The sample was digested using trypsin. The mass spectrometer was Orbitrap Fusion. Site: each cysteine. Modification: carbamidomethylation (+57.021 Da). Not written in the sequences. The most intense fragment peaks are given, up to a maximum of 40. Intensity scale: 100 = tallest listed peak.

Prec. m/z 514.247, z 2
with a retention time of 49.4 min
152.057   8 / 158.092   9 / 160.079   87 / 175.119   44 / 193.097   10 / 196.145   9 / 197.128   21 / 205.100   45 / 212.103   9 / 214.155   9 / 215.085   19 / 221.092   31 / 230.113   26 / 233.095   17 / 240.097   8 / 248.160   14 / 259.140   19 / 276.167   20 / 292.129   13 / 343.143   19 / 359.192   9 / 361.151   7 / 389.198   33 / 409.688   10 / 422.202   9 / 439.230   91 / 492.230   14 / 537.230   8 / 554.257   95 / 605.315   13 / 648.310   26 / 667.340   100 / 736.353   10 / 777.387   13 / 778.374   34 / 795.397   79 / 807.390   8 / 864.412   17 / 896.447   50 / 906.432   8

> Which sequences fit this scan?
MTQIDYTR
Probability: 99%
Other possibilities: -

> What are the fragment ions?
667.340: y5
554.257: y4
439.230: y3
795.397: y6
896.447: y7
205.100: a2
175.119: y1
778.374: y6-NH3
389.198: y6-H2O++
230.113: TQ internal
276.167: y2
259.140: y2-NH3
343.143: b3-H2O
215.085: b2-H2O
233.095: b2
777.387: y6-H2O
158.092: y1-NH3
422.202: y3-NH3
212.103: TQ-H2O internal
537.230: y4-NH3
361.151: b3
Another precursor seems to contribute: YGAMIDETK, charge 2, m/z 514.24; its peaks: b2 221.092, y2 248.160, b3 292.129, y4 492.230, y5 605.315, y6 736.353, y7 807.390, y8 864.412